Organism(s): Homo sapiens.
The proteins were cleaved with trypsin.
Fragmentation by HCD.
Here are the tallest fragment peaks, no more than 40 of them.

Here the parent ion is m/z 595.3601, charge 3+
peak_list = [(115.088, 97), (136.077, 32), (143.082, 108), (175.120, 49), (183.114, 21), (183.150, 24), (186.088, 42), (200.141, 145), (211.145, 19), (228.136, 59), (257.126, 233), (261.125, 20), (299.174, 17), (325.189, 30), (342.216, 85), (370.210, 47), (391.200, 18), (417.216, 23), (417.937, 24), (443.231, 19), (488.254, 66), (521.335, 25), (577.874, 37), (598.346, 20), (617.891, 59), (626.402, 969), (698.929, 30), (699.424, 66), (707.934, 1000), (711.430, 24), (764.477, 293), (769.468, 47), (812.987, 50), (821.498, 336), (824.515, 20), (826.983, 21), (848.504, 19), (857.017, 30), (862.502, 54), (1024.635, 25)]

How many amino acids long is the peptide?
The peptide is 16 residues long.

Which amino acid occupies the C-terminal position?
Arginine, symbol R.

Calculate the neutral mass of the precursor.
Taking the proton mass 1.00728 off the m/z and then multiplying by 3 gives 1783.058 Da.

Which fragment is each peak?
- 175.120: y1 +R
- 521.335: y9++
- 577.874: y10++ +L
- 626.402: y11++ +P
- 707.934: y12++ +Y
- 764.477: y13++ +I
- 821.498: y14++ +N
- 857.017: y15++ +A
- 143.082: b2 +AA
- 257.126: b3 +N
- 370.210: b4 +I
- 598.346: y5-NH3
- 711.430: y6-NH3
- 824.515: y7-NH3
- 1024.635: y9-NH3
- 617.891: y11-NH3++
- 698.929: y12-H2O++
- 699.424: y12-NH3++
- 812.987: y14-NH3++
- 848.504: y15-NH3++
- 115.088: a2
- 342.216: a4
- 183.150: internal PL-CO
- 186.088: internal AN
- 200.141: internal NI-CO
- 211.145: internal PL
- 228.136: internal NI
- 261.125: internal YP
- 299.174: internal ANI
- 391.200: internal NIY
- 488.254: internal NIYP
- 136.077: Y immonium

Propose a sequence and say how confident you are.
AANIYPLSLLLNLGRR 0.99

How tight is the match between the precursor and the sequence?
Calc. m/z 595.3562, error +6.5 ppm.

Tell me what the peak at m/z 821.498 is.
Ion y14++ is the peak at m/z 821.498: the last 14 residues (NIYPLSLLLNLGRR), charge 2+.

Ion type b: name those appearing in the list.
b2, b3 and b4.

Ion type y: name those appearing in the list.
y1, y9, y10, y11, y12, y13, y14 and y15.